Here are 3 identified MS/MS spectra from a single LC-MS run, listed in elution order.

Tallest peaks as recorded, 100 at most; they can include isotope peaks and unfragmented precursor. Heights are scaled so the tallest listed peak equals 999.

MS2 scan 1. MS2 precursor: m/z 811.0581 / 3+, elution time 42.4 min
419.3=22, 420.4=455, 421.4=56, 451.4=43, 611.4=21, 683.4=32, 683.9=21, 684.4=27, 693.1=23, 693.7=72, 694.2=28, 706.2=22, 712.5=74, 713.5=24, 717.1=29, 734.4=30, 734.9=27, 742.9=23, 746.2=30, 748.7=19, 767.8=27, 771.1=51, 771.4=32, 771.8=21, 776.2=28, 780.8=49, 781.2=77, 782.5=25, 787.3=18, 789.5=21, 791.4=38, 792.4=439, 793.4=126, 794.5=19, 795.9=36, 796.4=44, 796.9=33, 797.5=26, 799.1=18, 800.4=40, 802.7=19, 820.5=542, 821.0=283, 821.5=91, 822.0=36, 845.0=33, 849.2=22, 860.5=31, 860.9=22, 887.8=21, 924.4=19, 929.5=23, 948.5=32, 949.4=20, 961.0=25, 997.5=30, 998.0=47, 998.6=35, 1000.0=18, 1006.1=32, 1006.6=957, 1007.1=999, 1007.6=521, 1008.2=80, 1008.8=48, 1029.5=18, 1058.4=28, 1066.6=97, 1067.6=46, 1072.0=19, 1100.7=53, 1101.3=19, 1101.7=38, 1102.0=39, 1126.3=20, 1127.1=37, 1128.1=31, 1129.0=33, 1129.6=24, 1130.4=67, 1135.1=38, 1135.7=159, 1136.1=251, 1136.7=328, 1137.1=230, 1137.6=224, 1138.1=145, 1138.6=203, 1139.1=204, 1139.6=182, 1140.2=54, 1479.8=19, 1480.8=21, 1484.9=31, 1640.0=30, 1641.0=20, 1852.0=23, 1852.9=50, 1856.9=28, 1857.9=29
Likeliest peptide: (+304.21)-DPC(+57.02)DGVTC(+57.02)RPQETC(+57.02)K(+304.21) (99%)
Mass error: -2.6 ppm; Intensity explained: 33%; Source protein: VWFD domain-containing protein (F7GIC0); Neutral mass: 2430.152 Da; Residues whose order the peaks leave open: P2-D4, G5-V6, T7-R9, P10-Q11
Ions assigned: 1006.6 -> y14^2+; 820.5 -> y11^2+; 420.4 -> b1; 792.4 -> b4; 793.4 -> b4 iso1; 1066.6 -> y6; 712.5 -> y3; 1067.6 -> y6 iso1; 451.4 -> y1; 795.9 -> b11^2+; 948.5 -> b6; 860.5 -> b12^2+; 1640.0 -> y11; 713.5 -> y3 iso1; 611.4 -> y2; 949.4 -> b6 iso1; 1641.0 -> y11 iso1

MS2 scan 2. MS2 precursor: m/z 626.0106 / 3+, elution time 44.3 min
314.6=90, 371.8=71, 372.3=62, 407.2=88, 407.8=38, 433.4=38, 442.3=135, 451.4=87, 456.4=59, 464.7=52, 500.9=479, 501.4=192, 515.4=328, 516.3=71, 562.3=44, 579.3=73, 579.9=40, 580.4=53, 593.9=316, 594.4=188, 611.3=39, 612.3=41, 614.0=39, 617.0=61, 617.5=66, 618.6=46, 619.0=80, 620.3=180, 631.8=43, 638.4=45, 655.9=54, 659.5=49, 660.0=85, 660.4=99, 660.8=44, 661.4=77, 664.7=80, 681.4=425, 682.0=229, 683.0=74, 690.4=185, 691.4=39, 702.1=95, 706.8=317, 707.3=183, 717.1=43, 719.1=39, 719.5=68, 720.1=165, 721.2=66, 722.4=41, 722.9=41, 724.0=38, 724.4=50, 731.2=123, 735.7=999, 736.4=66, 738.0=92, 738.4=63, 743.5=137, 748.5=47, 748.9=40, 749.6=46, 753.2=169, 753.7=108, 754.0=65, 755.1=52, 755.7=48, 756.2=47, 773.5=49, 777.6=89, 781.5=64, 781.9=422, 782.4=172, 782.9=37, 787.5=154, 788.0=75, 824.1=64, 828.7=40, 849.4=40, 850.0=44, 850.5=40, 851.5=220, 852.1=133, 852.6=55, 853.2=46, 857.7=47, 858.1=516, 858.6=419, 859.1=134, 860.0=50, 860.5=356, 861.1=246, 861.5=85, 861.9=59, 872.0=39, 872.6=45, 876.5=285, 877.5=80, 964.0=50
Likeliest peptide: (+304.21)-QQEGETRLDLVQR (98%)
Mass error: -1.9 ppm; Intensity explained: 29%; Source protein: L-lactate dehydrogenase (LDHC, F6R1L3); Neutral mass: 1875.010 Da; Residues whose order the peaks leave open: Q2-E3, G4-E5, T6-R7, L8-D9
Ions assigned: 500.9 -> y8^2+; 681.4 -> b9^2+; 858.6 -> b5-H2O; 515.4 -> y4; 593.9 -> y10^2+; 876.5 -> b5; 851.5 -> b12^2+; 690.4 -> b3; 620.3 -> parent-H2O^3+; 787.5 -> b11^2+; 743.5 -> y6; 738.0 -> b10^2+; 877.5 -> b5 iso1; 516.3 -> y4 iso1; 691.4 -> b3 iso1; 433.4 -> b1

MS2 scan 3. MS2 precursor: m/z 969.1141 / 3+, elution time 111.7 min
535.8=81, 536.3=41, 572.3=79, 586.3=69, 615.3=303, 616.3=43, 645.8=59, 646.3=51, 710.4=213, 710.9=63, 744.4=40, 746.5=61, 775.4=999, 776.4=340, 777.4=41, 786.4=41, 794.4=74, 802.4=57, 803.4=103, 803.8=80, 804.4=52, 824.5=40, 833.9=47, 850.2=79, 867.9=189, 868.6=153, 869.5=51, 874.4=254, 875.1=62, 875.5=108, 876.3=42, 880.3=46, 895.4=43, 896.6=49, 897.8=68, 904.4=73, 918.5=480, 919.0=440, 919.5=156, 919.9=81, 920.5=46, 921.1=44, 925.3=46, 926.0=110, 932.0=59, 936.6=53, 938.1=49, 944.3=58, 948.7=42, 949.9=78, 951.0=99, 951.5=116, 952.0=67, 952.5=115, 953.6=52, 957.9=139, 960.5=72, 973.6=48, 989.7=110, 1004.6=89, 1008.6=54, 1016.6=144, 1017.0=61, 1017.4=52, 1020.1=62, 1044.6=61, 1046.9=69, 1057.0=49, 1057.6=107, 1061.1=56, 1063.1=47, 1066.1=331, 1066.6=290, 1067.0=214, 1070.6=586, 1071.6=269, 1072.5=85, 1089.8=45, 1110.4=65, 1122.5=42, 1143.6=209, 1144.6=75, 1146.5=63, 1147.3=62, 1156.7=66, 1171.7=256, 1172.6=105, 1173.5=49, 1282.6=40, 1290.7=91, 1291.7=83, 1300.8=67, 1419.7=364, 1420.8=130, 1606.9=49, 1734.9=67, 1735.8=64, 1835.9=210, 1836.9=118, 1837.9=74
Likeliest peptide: (+304.21)-TSEC(+57.02)DFVFEWETPVVC(+57.02)PDEVR (99%)
Mass error: -2.3 ppm; Intensity explained: 55%; Neutral mass: 2904.320 Da; Residues whose order the peaks leave open: T1-F6, P17-R21
Ions assigned: 775.4 -> y6; 1070.6 -> y9; 918.5 -> b12^2+; 1419.7 -> b9; 776.4 -> y6 iso1; 1066.1 -> b15^2+; 615.3 -> y5; 1071.6 -> y9 iso1; 1171.7 -> y10; 874.4 -> y7; 710.4 -> b9^2+; 1835.9 -> b12; 1143.6 -> b7; 867.9 -> b11^2+; 1016.6 -> b14^2+; 957.9 -> b13-H2O^2+; 1420.8 -> b9 iso1; 1836.9 -> b12 iso1; 1172.6 -> y10 iso1; 803.4 -> b10^2+; 1290.7 -> b8; 1291.7 -> b8 iso1; 535.8 -> y9^2+; 1144.6 -> b7 iso1; 586.3 -> y10^2+; 1734.9 -> b11; 1300.8 -> y11; 1735.8 -> b11 iso1; 1044.6 -> b6; 973.6 -> y8; 616.3 -> y5 iso1; 1282.6 -> y11-H2O

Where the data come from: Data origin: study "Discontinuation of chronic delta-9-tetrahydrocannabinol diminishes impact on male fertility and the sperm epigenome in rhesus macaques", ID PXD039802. The biological material was derived from Macaca mulatta. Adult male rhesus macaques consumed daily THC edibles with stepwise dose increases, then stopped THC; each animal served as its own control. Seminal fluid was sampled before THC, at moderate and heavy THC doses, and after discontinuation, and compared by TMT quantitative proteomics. Proteolytic enzyme: trypsin. Recorded on Orbitrap Fusion. The fragment scans are low resolution (about ±0.5 m/z).